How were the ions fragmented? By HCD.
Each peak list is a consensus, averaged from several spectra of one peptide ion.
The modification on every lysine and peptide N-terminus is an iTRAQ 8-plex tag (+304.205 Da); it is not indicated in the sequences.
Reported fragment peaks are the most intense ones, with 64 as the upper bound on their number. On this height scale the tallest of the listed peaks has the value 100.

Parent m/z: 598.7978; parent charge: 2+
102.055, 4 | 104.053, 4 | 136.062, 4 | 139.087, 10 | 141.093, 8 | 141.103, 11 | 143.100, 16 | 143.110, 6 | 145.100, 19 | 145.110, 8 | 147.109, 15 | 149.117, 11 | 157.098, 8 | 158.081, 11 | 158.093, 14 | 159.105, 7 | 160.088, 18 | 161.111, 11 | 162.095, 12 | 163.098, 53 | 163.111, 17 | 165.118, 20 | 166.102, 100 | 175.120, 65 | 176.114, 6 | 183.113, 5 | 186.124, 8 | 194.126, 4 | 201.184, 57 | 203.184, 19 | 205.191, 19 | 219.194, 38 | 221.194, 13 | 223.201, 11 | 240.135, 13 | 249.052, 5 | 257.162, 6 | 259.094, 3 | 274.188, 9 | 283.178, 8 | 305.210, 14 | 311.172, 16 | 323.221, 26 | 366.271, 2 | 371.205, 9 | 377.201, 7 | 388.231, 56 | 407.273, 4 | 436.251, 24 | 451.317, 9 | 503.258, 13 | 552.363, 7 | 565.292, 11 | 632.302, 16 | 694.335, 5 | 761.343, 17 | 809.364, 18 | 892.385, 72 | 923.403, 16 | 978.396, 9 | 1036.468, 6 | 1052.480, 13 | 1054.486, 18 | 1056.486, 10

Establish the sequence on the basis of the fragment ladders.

Precursor m/z 598.7978 at 2+ works out to 1195.581 Da neutral mass.

Series: y; read from: C-terminus; start: water plus a proton (19.018):
y1 175.120: +156.102 = R
y2 274.188: +99.068 = V
y3 388.231: +114.043 = N
y4 503.258: +115.027 = D
y5 632.302: +129.044 = E
y6 761.343: +129.041 = E
Subtract the last y ion from the whole peptide (MH+): 435.25 = M with the terminal +304.21

Starting from a proton (1.007), the b series reads from the N-terminus:
b1 436.251: +435.244 = M with the terminal +304.21
b2 565.292: +129.041 = E
b3 694.335: +129.043 = E
b4 809.364: +115.029 = D
b5 923.403: +114.039 = N
Whole peptide (MH+, less water) minus the last b ion: 255.17 = possibly R + V (order not shown)

We match the spectrum to MEEDNVR, calculated mass 1195.581 Da.

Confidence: 0.99
Peak assignments:
102.055,Imm-E
104.053,Imm-M
158.093,y1-17
175.120,y1
257.162,y2-17
274.188,y2
305.210,tag ion
371.205,y3-17
388.231,y3
436.251,b1
503.258,y4
565.292,b2
632.302,y5
694.335,b3
761.343,y6
809.364,b4
923.403,b5